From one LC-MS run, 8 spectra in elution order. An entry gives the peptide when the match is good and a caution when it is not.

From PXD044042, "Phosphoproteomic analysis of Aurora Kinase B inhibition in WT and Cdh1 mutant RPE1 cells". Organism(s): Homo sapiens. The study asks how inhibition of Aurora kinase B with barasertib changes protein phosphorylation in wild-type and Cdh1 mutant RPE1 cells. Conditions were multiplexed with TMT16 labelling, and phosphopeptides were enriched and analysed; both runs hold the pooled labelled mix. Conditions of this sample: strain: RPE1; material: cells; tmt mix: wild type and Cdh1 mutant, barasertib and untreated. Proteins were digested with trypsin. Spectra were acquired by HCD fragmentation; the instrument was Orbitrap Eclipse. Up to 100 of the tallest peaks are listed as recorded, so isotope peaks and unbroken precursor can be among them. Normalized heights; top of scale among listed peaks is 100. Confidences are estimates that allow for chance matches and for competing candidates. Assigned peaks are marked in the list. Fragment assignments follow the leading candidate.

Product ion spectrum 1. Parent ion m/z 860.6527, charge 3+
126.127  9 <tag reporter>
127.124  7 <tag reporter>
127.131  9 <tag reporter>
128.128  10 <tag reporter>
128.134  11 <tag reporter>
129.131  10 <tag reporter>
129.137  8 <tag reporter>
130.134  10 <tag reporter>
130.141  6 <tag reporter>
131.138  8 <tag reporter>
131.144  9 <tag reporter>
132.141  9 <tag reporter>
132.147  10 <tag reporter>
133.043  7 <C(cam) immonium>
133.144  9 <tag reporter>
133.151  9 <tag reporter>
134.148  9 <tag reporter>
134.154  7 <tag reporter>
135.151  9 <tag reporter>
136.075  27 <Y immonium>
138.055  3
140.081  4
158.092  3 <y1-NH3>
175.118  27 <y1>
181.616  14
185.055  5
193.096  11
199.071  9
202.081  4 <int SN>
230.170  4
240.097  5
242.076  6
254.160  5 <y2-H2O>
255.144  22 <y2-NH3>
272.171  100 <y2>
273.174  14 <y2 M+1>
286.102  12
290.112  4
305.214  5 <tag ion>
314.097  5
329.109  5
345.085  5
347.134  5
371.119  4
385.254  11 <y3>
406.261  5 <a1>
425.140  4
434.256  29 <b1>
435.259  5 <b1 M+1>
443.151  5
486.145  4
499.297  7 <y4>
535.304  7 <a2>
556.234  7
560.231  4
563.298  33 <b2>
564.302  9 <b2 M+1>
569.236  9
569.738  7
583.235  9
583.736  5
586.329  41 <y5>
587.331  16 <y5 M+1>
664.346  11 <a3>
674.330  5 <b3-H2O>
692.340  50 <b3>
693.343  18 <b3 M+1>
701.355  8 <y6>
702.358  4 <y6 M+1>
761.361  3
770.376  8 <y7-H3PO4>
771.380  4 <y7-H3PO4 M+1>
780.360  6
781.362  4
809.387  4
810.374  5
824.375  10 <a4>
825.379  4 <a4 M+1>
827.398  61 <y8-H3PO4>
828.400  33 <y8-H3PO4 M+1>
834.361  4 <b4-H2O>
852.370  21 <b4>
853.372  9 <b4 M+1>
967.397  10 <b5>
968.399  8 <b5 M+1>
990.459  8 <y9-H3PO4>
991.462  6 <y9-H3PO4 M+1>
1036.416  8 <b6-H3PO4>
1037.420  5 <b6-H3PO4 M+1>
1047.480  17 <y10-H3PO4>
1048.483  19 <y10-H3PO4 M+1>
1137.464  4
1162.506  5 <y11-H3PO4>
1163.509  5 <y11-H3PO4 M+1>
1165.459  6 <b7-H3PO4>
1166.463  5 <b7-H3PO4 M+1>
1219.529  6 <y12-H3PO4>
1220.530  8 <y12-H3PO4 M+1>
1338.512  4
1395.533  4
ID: (tmtpro)-EEEC(cam)DS(ph)EGDGYGS(ph)DSNIPR
Assignment confidence: very high
Modifications: a TMTpro tag on the N-terminus, carbamidomethylation on C4, phosphorylation on S6 and phosphorylation on S13
Formula: C90[13C]7H149N25[15N]2O49P2S
Mass error: -0.2 ppm
Backbone bonds with an ion: 11 of 18
Organism: Homo sapiens
Observed mass: 2578.936 Da

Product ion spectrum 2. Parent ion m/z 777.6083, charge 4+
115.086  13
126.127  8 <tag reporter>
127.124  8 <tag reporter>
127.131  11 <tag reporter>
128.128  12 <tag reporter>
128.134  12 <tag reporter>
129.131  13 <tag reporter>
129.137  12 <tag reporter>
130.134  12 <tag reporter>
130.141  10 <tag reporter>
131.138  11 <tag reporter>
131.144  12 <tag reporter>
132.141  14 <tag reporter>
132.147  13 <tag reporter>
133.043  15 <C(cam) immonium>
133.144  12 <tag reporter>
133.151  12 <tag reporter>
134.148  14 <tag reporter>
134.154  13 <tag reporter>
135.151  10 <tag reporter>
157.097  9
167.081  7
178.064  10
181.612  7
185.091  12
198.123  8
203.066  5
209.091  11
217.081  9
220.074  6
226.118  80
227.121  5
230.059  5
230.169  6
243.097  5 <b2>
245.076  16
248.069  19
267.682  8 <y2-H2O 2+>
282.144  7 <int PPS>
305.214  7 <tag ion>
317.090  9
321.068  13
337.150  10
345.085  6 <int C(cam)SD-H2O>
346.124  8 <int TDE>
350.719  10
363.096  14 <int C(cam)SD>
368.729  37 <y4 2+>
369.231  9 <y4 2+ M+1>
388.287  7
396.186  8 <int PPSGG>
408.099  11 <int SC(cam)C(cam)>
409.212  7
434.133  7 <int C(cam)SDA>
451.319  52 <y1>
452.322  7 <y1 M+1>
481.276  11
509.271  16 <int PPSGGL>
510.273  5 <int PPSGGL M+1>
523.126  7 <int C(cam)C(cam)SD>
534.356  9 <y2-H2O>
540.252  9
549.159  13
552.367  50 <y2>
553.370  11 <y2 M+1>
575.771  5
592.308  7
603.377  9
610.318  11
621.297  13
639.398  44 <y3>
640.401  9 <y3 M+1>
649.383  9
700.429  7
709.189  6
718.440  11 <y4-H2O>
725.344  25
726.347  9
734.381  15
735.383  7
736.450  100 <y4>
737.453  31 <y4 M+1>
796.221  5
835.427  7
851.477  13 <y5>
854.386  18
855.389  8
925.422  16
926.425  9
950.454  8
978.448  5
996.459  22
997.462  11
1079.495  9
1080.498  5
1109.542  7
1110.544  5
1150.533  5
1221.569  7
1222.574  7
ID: (ac)-AEPQPPSGGLTDEAALSC(cam)C(cam)SDADPSTK(tmtpro)
Assignment confidence: high
Modifications: acetylation on the N-terminus, carbamidomethylation on C18, carbamidomethylation on C19 and a TMTpro tag on K27
Formula: C121[13C]7H204N32[15N]2O51S2
Mass error: +0.3 ppm
Backbone bonds with an ion: 6 of 26
Organism: Homo sapiens
Observed mass: 3106.404 Da

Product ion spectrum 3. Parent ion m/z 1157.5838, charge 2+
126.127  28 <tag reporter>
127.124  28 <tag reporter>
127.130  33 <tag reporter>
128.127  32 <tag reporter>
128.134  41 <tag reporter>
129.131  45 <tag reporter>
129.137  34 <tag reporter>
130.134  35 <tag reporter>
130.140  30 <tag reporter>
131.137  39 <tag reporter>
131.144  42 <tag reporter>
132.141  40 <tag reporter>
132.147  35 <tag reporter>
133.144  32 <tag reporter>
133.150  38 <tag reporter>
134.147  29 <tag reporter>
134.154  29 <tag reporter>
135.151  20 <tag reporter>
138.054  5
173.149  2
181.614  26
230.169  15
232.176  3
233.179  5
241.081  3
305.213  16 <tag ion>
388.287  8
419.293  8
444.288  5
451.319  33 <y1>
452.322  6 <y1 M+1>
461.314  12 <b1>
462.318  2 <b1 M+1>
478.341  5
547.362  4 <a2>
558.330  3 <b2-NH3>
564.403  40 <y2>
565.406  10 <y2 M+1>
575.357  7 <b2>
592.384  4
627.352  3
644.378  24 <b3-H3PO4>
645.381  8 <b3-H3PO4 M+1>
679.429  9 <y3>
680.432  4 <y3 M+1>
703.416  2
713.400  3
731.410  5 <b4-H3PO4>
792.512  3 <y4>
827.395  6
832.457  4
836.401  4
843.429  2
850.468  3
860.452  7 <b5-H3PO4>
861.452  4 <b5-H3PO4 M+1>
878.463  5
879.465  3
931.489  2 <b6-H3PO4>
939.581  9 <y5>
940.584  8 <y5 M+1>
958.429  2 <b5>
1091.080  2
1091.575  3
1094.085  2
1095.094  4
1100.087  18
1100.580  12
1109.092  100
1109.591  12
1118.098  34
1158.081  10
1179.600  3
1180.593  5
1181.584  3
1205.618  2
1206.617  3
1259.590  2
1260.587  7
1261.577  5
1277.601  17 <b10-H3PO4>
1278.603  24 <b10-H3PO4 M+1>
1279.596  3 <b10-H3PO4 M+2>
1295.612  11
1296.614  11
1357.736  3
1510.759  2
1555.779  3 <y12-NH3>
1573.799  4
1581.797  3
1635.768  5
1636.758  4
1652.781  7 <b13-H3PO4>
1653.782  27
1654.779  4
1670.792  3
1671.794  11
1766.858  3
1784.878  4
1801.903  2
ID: (tmtpro)-RNS(ph)SEASSGDFLDLK(tmtpro)
Assignment confidence: low
Runners-up: (tmtpro)-RNSSEASS(ph)GDFLDLK(tmtpro) (very low); (tmtpro)-RNSSEAS(ph)SGDFLDLK(tmtpro) (very low)
Organism: Homo sapiens
Observed mass: 2313.153 Da

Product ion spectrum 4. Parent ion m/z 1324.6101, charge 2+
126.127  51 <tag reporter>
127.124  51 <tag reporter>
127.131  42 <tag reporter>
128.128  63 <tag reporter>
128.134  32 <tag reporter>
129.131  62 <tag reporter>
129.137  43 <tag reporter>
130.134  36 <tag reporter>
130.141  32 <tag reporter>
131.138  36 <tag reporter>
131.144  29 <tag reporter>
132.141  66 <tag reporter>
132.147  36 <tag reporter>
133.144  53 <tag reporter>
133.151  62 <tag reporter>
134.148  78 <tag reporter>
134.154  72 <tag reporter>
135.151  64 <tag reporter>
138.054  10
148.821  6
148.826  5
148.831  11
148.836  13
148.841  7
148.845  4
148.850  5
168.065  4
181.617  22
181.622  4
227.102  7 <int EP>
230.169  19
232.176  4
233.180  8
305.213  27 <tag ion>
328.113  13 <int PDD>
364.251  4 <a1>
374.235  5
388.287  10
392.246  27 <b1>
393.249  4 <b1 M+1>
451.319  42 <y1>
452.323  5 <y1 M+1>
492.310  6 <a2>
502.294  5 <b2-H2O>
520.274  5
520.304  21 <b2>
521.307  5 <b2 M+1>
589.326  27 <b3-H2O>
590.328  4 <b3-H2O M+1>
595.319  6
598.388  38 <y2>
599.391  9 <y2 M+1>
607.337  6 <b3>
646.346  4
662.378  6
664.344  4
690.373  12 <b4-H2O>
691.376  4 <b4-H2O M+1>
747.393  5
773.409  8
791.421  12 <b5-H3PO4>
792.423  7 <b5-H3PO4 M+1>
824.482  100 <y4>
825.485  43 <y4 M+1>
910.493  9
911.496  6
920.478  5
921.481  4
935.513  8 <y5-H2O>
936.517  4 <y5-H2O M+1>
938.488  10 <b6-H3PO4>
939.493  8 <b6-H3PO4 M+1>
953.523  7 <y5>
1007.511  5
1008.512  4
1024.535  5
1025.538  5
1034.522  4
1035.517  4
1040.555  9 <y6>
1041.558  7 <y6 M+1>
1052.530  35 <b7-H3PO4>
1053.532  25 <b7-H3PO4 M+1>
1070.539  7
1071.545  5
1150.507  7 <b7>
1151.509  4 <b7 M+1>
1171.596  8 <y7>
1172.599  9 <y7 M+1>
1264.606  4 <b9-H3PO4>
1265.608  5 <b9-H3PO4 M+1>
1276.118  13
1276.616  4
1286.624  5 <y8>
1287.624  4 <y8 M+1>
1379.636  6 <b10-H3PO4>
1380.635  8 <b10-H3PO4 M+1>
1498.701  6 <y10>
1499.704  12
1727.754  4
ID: (tmtpro)-SQSTT(ph)FNPDDMSEPEFK(tmtpro)
Assignment confidence: high
Runners-up: (tmtpro)-SQST(ph)TFNPDDMSEPEFK(tmtpro) (very low)
Modifications: a TMTpro tag on the N-terminus, phosphorylation on T5 and a TMTpro tag on K17
Formula: C99[13C]14H173N22[15N]4O42PS
Mass error: +1.8 ppm
Backbone bonds with an ion: 11 of 16
Organism: Homo sapiens
Observed mass: 2647.206 Da

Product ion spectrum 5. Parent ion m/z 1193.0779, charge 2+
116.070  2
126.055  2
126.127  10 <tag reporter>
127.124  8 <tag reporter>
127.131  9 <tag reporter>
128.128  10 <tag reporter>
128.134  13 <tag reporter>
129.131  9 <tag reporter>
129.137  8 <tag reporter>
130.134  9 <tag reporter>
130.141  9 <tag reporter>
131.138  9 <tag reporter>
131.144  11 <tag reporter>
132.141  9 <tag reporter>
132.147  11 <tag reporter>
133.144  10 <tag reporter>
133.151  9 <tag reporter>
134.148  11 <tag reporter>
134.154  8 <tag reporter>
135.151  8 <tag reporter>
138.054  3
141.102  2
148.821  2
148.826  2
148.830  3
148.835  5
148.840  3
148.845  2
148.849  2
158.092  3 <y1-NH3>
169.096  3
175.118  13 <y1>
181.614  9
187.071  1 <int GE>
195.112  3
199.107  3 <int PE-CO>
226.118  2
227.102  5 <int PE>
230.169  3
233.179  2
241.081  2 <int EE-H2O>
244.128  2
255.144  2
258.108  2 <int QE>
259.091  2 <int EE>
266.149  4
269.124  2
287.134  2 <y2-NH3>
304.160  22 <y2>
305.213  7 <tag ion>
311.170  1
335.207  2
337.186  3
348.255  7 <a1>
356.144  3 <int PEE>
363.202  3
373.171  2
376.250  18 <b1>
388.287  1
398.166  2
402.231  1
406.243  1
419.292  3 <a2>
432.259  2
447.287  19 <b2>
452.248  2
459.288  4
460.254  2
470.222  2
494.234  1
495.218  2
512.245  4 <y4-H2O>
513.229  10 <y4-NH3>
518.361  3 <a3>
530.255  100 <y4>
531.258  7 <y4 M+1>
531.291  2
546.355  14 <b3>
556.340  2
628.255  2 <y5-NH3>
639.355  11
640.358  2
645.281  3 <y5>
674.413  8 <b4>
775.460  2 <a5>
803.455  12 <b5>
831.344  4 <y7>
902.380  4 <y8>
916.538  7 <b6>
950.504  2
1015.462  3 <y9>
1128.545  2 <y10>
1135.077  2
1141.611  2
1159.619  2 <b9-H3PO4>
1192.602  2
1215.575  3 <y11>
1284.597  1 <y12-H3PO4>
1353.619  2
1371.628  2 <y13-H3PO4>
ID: (tmtpro)-AAVQELSS(ph)SILAGEDPEER
Assignment confidence: moderate
Runners-up: (tmtpro)-AAVQELS(ph)SSILAGEDPEER (very low); (tmtpro)-AAVQELSSS(ph)ILAGEDPEER (very low)
Organism: Homo sapiens
Observed mass: 2384.141 Da

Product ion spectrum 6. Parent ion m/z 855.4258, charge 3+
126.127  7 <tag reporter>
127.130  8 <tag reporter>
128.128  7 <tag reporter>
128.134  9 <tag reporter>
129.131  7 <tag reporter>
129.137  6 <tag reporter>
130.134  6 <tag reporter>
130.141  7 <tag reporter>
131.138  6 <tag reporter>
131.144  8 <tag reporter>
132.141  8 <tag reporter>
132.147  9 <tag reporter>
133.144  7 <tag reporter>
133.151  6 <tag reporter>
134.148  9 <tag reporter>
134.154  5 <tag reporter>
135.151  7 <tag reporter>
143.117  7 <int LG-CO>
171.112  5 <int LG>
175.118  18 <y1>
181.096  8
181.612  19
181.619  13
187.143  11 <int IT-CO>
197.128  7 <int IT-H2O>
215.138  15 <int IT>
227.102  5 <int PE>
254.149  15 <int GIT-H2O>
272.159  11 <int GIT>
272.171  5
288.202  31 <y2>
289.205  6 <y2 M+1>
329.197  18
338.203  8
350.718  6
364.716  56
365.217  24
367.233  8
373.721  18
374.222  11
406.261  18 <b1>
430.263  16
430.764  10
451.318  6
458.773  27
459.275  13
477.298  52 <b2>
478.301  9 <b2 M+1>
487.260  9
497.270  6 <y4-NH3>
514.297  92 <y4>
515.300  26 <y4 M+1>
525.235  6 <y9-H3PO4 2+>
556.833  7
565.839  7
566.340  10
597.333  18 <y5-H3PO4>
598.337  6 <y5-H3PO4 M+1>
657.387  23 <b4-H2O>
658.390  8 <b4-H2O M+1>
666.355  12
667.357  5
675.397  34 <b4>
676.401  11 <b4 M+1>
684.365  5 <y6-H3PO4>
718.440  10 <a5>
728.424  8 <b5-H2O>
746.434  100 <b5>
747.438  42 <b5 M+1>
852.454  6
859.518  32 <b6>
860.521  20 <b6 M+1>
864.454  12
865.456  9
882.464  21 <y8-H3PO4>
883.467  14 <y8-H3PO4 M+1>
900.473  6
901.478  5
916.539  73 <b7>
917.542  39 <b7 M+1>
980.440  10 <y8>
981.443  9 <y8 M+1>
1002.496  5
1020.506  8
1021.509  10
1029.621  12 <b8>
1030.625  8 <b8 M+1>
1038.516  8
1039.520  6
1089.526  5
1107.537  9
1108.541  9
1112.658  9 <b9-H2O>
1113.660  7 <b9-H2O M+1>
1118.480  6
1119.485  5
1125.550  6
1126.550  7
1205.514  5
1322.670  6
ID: (tmtpro)-TAPTALGITLSSS(ph)PTST(ph)PELR
Assignment confidence: moderate
Runners-up: (tmtpro)-TAPTALGITLS(ph)SSPTST(ph)PELR (very low); (tmtpro)-TAPTALGIT(ph)LSSSPTST(ph)PELR (very low)
Organism: Homo sapiens
Observed mass: 2563.256 Da

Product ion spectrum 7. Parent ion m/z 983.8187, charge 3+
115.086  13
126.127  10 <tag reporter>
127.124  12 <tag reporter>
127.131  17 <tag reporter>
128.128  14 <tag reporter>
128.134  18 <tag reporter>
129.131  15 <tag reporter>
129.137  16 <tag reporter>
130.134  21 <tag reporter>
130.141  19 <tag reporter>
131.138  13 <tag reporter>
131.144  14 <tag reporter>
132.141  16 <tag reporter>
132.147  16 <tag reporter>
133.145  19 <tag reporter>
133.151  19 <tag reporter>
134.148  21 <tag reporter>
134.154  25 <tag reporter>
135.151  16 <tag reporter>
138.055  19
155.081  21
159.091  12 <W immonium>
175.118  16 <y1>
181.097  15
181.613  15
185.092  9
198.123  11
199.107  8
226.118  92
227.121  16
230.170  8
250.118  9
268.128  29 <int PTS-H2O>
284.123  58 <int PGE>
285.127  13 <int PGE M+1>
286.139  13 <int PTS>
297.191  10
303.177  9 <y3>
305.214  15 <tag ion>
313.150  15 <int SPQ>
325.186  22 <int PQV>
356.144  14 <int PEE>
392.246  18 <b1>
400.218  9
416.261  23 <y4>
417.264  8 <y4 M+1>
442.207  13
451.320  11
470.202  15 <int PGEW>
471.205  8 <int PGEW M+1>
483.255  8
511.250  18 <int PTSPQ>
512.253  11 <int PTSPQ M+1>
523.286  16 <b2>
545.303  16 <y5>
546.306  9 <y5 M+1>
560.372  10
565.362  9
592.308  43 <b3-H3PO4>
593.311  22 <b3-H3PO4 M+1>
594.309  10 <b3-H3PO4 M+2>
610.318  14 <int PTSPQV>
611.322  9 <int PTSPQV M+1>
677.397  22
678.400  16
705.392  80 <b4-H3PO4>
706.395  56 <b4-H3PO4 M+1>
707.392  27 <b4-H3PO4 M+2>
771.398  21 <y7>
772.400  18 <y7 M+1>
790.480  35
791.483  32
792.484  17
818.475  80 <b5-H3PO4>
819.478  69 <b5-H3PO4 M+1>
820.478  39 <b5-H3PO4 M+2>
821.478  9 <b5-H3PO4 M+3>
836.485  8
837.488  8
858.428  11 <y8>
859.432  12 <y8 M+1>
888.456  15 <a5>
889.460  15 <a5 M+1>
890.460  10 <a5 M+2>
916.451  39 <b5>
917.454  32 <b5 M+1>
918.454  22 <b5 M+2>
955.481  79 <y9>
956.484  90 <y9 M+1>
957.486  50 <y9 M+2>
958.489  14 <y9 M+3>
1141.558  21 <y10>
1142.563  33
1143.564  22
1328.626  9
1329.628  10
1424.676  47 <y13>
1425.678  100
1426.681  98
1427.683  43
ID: (tmtpro)-SMS(ph)LIPTSPQVPGEWPSPEELGAR
Assignment confidence: high
Runners-up: (tmtpro)-SMSLIPTS(ph)PQVPGEWPSPEELGAR (very low)
Modifications: a TMTpro tag on the N-terminus and phosphorylation on S3
Formula: C121[13C]7H203N30[15N]2O43PS
Mass error: +0.9 ppm
Backbone bonds with an ion: 12 of 23
Organism: Homo sapiens
Observed mass: 2948.434 Da

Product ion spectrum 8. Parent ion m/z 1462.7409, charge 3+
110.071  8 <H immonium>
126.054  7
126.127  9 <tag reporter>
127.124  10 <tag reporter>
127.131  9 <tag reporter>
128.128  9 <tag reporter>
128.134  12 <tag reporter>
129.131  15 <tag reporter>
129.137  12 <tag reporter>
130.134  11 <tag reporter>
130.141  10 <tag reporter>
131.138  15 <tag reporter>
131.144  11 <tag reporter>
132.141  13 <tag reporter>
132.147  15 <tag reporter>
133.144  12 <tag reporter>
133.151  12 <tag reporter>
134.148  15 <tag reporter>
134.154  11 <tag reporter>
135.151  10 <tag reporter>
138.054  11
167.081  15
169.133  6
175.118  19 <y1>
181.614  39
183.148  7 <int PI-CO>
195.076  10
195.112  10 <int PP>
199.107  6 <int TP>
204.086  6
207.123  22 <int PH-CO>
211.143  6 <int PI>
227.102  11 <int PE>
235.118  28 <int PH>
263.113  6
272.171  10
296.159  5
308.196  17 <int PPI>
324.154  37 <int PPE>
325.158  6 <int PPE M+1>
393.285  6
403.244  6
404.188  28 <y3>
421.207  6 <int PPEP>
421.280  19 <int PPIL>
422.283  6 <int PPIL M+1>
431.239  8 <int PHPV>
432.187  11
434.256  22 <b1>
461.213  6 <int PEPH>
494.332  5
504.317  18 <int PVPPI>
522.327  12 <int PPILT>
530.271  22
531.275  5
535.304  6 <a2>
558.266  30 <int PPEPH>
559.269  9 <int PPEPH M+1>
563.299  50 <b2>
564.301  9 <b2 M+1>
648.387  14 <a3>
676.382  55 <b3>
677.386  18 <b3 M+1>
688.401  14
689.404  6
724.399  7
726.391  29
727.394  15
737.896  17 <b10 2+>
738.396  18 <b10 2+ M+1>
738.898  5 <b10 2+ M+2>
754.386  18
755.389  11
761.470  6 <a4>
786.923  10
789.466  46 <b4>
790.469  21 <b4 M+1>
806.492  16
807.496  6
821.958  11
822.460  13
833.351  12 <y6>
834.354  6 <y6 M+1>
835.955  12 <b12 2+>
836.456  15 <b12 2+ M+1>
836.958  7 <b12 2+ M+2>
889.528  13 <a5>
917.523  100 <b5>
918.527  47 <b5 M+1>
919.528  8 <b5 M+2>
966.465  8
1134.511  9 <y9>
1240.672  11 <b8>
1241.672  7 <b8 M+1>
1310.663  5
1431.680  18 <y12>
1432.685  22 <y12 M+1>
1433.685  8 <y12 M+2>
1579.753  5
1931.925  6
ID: (tmtpro)-EEILQPPEPHPVPPILTPS(ph)PPSAFPTVTTVWQDNDR
Assignment confidence: low
Runners-up: (tmtpro)-EEILQPPEPHPVPPILT(ph)PSPPSAFPTVTTVWQDNDR (low)
Organism: Homo sapiens
Observed mass: 4385.201 Da